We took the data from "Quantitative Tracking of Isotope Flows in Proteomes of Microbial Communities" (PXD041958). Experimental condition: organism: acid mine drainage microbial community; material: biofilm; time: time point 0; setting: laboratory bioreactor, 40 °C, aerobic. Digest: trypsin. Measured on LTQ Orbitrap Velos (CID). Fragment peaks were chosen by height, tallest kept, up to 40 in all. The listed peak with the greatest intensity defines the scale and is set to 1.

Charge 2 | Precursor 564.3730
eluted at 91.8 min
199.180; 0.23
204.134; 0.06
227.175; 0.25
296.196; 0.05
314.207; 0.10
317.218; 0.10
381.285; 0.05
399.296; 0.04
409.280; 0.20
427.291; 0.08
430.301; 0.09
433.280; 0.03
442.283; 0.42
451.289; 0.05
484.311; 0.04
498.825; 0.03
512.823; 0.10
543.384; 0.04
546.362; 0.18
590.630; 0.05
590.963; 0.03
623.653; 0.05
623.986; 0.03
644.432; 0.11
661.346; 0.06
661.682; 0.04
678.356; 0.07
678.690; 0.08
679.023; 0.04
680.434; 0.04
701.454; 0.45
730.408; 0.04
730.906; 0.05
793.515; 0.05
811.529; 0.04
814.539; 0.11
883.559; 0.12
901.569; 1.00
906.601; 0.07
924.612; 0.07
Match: LLSLGTIILGK
Probability: 0.99
Modifications: none; Calculated monoisotopic mass: 1126.7325 Da; Mass error: -1.0 ppm; Intensity explained: 81%; Bond coverage: 8 of 10; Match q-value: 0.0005; Order not shown by the fragments: G10-K11
Fragment matches: a_2 at 199.180 | y_2 at 204.134 | b_2 at 227.175 | b_3-H2O at 296.196 | b_3 at 314.207 | y_3 at 317.218 | a_4 at 399.296 | b_4-H2O at 409.280 | b_4 at 427.291 | y_4 at 430.301 | y_9-H2O²⁺ at 442.283 | y_9²⁺ at 451.289 | b_5 at 484.311 | y_10-H2O²⁺ at 498.825 | y_5 at 543.384 | y_6 at 644.432 | b_7-H2O at 680.434 | y_7 at 701.454 | b_8-H2O at 793.515 | b_8 at 811.529 | y_8 at 814.539 | y_9-H2O at 883.559 | y_9 at 901.569 | b_9-H2O at 906.601 | b_9 at 924.612